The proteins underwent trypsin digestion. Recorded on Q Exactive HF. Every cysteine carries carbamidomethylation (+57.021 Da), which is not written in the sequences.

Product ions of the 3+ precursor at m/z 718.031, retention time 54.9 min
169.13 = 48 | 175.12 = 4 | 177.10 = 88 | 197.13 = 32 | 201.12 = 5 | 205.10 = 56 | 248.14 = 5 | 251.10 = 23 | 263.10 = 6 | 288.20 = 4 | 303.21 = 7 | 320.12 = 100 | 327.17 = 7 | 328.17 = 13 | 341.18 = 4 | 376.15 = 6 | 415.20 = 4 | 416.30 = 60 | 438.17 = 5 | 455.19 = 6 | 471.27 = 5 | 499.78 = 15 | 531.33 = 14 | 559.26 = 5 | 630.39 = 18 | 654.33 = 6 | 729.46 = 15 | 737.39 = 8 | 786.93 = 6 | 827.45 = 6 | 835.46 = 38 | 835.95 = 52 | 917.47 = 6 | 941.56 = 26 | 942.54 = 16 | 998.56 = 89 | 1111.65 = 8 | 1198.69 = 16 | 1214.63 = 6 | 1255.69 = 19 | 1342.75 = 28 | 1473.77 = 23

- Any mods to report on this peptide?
  No, there is none to report.

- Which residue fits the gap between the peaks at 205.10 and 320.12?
  The gap amounts to 115.02; the matching residue is aspartate (D) at residue mass 115.03.

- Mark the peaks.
  y2: 303.21
y3: 416.30
y4: 531.33
y5: 630.39
y6: 729.46
y8²⁺: 471.27
y9: 998.56
y9²⁺: 499.78
y10: 1111.65
y11: 1198.69
y12: 1255.69
y13: 1342.75
y14: 1473.77
y14²⁺: 737.39
y15²⁺: 786.93
y16²⁺: 835.46
b2: 205.10
b3: 320.12
y7-NH3: 827.45
a2: 177.10
internal PV-CO: 169.13
internal PV: 197.13
internal SI: 201.12
internal FD: 263.10
internal PVM: 328.17
internal DYP: 376.15
internal PVMS: 415.20
y16²⁺+i: 835.95

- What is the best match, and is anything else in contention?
  GFDYPVMSGSIGPDVVDIRK - very strong

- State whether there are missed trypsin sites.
  1 altogether: after R19.